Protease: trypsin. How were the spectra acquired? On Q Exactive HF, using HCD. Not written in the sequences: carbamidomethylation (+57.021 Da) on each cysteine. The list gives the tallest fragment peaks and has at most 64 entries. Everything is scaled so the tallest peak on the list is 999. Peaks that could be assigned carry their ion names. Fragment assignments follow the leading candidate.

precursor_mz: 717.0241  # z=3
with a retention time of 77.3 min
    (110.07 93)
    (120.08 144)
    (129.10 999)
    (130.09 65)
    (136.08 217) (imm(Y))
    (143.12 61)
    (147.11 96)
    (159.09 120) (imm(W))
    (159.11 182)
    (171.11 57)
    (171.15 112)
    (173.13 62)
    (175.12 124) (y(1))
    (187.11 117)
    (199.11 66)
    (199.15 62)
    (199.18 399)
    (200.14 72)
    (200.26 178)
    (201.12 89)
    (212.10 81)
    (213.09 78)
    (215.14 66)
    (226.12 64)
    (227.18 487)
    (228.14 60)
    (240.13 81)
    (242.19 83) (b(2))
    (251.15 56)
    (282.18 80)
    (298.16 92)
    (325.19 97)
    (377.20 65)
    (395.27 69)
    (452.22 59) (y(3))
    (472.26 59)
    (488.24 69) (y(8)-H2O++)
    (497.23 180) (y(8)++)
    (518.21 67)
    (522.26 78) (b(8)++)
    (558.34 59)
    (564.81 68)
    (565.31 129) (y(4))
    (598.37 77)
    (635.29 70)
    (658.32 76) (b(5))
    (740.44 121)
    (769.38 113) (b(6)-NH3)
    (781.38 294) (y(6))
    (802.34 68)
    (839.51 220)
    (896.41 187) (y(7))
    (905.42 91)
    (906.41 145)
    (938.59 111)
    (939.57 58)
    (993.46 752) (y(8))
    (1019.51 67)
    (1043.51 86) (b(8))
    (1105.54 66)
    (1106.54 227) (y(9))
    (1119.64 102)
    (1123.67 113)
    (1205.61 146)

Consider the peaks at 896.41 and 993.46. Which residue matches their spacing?
The gap equals 97.05 and corresponds to proline (P), which has a residue mass of 97.05.

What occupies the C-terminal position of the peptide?
R (arginine).

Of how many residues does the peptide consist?
The peptide is 17 residues long.

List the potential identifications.
LKDDWKQEIPDSELNYR (confident)

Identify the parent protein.
Vitellogenin (GEV33_007113, A0A8J6HJW5), residues 1887 to 1903.

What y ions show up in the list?
y1, y3, y4, y6, y7, y8 and y9.

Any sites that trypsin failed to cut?
2, namely after K2 and K6.

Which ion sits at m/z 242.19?
The annotation at m/z 242.19 is b(2), which stands for the first 2 residues (LK), charge 1+.